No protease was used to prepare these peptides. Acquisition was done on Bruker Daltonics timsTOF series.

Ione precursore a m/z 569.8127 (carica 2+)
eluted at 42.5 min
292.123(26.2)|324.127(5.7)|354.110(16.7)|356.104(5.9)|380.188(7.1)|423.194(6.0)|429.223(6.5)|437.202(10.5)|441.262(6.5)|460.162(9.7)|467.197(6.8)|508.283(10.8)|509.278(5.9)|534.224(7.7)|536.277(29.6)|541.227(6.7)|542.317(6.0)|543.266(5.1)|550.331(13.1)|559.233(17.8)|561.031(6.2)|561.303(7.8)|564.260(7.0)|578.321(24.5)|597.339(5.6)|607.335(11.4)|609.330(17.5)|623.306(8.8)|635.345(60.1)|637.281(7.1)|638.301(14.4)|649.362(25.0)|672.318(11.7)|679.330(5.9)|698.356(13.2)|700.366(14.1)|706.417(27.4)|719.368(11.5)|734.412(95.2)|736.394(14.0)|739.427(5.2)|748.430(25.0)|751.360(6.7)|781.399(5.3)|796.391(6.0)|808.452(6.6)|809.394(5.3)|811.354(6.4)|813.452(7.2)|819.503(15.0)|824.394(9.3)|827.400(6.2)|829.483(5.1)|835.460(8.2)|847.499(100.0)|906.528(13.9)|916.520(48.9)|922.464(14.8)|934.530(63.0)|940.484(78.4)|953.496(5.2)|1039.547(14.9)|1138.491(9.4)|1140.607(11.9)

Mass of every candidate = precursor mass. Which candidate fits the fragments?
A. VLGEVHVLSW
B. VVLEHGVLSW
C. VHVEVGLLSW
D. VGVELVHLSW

Which one? B, VVLEHGVLSW. Matched b and y ions stand at 6 for A, 12 for B, 5 for C and 6 for D.

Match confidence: 99%
Peaks accounted for: 292.123 y2; 324.127 internal-EHG; 380.188 internal-LEH; 423.194 internal-EHGV; 441.262 b4; 550.331 a5; 561.303 y5; 578.321 b5; 635.345 b6; 698.356 y6; 706.417 a7; 734.412 b7; 809.394 y7-H2O; 819.503 a8; 827.400 y7; 829.483 b8-H2O; 847.499 b8; 906.528 a9; 916.520 b9-H2O; 922.464 y8-H2O; 934.530 b9; 940.484 y8; 1039.547 y9